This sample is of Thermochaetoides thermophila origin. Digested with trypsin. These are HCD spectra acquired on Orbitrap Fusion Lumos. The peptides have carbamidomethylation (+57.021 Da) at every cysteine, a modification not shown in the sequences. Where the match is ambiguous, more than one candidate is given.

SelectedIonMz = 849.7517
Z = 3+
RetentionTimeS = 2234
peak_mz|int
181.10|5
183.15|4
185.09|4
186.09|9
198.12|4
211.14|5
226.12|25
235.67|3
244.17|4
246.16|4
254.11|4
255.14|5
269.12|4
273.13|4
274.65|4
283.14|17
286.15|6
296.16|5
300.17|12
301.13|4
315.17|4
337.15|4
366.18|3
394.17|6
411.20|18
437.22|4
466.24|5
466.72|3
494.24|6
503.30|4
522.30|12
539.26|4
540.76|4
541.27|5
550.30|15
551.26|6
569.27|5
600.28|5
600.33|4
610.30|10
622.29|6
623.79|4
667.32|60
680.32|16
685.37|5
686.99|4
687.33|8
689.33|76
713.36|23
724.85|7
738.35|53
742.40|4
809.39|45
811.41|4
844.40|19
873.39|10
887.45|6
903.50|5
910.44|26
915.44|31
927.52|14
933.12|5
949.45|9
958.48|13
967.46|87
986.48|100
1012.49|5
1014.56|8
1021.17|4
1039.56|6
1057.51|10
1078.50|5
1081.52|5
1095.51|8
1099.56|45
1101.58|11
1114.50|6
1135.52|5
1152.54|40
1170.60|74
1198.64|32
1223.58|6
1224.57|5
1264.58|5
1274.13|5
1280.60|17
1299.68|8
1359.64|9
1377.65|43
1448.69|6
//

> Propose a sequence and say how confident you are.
{"LGELHYMAAIAPGAGQGTAAGGSYQR": "secure, 99%"}

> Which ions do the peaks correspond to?
466.24	y3
610.30	y5
667.32	y6
738.35	y7
809.39	y8
910.44	y9
967.46	y10
1095.51	y11
1152.54	y12
1223.58	y13
1280.60	y14
1377.65	y15
689.33	y15 2+
1448.69	y16
724.85	y16 2+
550.30	b5
713.36	b6
844.40	b7
915.44	b8
986.48	b9
1099.56	b10
1170.60	b11
286.15	y2-NH3
949.45	y10-H2O
1078.50	y11-NH3
539.26	y11-H2O 2+
1135.52	y12-NH3
1359.64	y15-H2O
680.32	y15-H2O 2+
522.30	a5
685.37	a6
958.48	a9
1274.13	p 2+
186.09	GQ internal
226.12	APG internal
273.13	HY-CO internal
283.14	PGAG internal
301.13	HY internal
411.20	PGAGQ internal
437.22	GELH internal